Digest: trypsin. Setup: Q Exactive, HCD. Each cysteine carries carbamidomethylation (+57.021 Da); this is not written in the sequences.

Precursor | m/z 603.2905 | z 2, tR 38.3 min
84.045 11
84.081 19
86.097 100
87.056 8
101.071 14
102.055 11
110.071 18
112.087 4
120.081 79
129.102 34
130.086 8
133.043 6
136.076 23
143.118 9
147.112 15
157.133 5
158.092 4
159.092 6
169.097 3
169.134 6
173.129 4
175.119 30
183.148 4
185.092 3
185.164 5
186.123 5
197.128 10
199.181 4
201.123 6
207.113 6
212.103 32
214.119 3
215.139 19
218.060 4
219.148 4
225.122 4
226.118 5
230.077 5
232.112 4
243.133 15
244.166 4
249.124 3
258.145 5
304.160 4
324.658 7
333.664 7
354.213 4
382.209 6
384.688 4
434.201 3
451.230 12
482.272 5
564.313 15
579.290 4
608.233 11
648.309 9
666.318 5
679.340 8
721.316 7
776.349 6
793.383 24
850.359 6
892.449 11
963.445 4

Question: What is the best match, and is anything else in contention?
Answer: {"ELIEIGCEDK": "firm"}

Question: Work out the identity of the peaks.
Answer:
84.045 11 imm E-H2O
84.081 19 imm K-NH3
86.097 100 imm L/I
87.056 8 none
101.071 14 none
102.055 11 a1
110.071 18 none
112.087 4 none
120.081 79 none
129.102 34 y1-H2O
130.086 8 y1-NH3
133.043 6 imm C(cam)
136.076 23 none
143.118 9 none
147.112 15 y1
157.133 5 none
158.092 4 none
159.092 6 none
169.097 3 none
169.134 6 none
173.129 4 none
175.119 30 none
183.148 4 none
185.092 3 none
185.164 5 none
186.123 5 none
197.128 10 none
199.181 4 none
201.123 6 none
207.113 6 none
212.103 32 none
214.119 3 none
215.139 19 a2
218.060 4 none
219.148 4 none
225.122 4 b2-H2O
226.118 5 none
230.077 5 none
232.112 4 none
243.133 15 b2
244.166 4 none
249.124 3 none
258.145 5 none
304.160 4 none
324.658 7 none
333.664 7 none
354.213 4 none
382.209 6 none
384.688 4 none
434.201 3 none
451.230 12 none
482.272 5 none
564.313 15 none
579.290 4 none
608.233 11 y5
648.309 9 none
666.318 5 none
679.340 8 none
721.316 7 y6
776.349 6 none
793.383 24 none
850.359 6 y7
892.449 11 none
963.445 4 y8